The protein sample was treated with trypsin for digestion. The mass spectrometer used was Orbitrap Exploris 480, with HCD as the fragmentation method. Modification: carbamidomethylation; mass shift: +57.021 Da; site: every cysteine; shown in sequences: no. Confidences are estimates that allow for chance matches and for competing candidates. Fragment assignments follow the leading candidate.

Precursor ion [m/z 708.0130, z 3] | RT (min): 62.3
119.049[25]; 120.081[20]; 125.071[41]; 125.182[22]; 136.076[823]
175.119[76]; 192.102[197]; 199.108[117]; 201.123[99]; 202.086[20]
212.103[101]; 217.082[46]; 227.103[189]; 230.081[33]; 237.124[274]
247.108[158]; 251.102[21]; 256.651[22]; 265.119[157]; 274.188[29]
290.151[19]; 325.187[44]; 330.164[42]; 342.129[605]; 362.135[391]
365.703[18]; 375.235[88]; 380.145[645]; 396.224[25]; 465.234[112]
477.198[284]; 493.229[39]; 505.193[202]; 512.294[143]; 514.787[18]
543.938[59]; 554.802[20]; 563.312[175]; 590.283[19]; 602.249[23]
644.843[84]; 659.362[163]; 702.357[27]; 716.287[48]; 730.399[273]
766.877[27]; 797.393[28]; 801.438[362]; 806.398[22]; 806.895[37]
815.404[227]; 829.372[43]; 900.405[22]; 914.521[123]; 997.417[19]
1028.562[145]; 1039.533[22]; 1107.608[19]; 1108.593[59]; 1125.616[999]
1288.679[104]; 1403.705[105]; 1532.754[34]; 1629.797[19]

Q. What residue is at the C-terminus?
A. Arginine, written R.

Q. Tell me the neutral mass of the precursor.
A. It comes to 2121.017 Da, via (m/z − 1.00728) × 3.

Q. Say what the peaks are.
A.
  175.119 y_1 +R
  274.188 y_2 +V
  375.235 y_3 +T
  512.294 y_4 +H
  256.651 y_4(2+)
  659.362 y_5 +F
  730.399 y_6 +A
  365.703 y_6(2+)
  801.438 y_7 +A
  914.521 y_8 +L
  1028.562 y_9 +N
  514.787 y_9(2+)
  1125.616 y_10 +P
  563.312 y_10(2+)
  1288.679 y_11 +Y
  644.843 y_11(2+)
  1403.705 y_12 +D
  702.357 y_12(2+)
  1532.754 y_13 +E
  766.877 y_13(2+)
  1629.797 y_14 +P
  815.404 y_14(2+)
  265.119 b_2 +YT
  380.145 b_3 +D
  493.229 b_4 +L
  590.283 b_5 +P
  997.417 b_8 +EDY
  1107.608 y_10-H2O
  1108.593 y_10-NH3
  554.802 y_10-NH3(2+)
  806.398 y_14-H2O(2+)
  806.895 y_14-NH3(2+)
  247.108 b_2-H2O
  362.135 b_3-H2O
  237.124 a_2
  465.234 a_4
  199.108 internal PE-CO
  201.123 internal TV
  212.103 internal PN
  217.082 internal TD
  227.103 internal PE
  290.151 internal AAF
  325.187 internal PNL
  330.164 internal TDL
  342.129 internal PED
  396.224 internal PNLA
  505.193 internal PEDY
  602.249 internal PEDYP
  716.287 internal PEDYPN
  120.081 immonium F
  136.076 immonium Y

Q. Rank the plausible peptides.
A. YTDLPEDYPNLAAFHTVR
Conf.: 99%

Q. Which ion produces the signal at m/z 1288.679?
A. Peak at m/z 1288.679, assigned y_11: the last 11 residues (YPNLAAFHTVR), charge 1+.

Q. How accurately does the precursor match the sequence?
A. Theory gives m/z 708.0128; the error is then +0.2 ppm.

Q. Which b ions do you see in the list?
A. b2, b3, b4, b5 and b8.

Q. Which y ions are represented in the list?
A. y1, y2, y3, y4, y5, y6, y7, y8, y9, y10, y11, y12, y13 and y14.